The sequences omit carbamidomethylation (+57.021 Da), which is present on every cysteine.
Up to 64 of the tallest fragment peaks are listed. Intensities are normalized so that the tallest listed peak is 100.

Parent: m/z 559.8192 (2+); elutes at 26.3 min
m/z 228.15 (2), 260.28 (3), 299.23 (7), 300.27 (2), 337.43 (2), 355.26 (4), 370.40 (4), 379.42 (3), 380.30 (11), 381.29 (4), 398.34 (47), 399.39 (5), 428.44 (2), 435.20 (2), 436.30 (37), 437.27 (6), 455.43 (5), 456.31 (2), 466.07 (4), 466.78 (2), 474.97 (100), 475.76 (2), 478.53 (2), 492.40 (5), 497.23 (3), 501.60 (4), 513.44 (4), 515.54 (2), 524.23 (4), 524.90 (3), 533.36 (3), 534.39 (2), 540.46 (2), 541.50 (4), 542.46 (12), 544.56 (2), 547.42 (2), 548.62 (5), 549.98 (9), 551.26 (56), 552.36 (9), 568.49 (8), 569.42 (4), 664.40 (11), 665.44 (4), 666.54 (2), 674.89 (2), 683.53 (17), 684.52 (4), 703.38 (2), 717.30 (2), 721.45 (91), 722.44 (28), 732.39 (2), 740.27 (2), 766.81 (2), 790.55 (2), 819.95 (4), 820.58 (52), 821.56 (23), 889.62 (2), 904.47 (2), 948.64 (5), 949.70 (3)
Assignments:
ion	m/z
y3 +FGR	379.42
y4 +G	436.30
y6 +IN[Deamidated]	664.40
y7 +G	721.45
y8 +V	820.58
y9 +K	948.64
y9 2+	474.97
b3 +AVK	299.23
b4 +V	398.34
b5 +G	455.43
b6 +I	568.49
b7 +N[Deamidated]	683.53
y5-H2O	533.36
y7-H2O	703.38
b4-H2O	380.30
a4	370.40
b4 isotope	399.39
b5 isotope	456.31
b6 isotope	569.42
b7 isotope	684.52
y7 isotope	722.44
y8 isotope	821.56
y9 isotope	949.70
ID: AVKVGIN[Deamidated]GFGR
Reliability: 99%
Could also be: -
Mods: deamidation on N7
Theoretical neutral mass: 1117.6244 Da
Precursor mass error: -0.5 ppm
Share of listed intensity explained: 72%
Cleavages seen: 7 of 10
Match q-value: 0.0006
Source protein: Glyceraldehyde-3-phosphate dehydrogenase 1 (gapA, P09124)

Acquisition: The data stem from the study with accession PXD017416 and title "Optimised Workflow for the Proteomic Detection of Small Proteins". Sample organism: Bacillus subtilis subsp. subtilis str. 168. The protease used was trypsin. How were the ions fragmented? By CID. The fragment scans are low resolution (about ±0.5 m/z).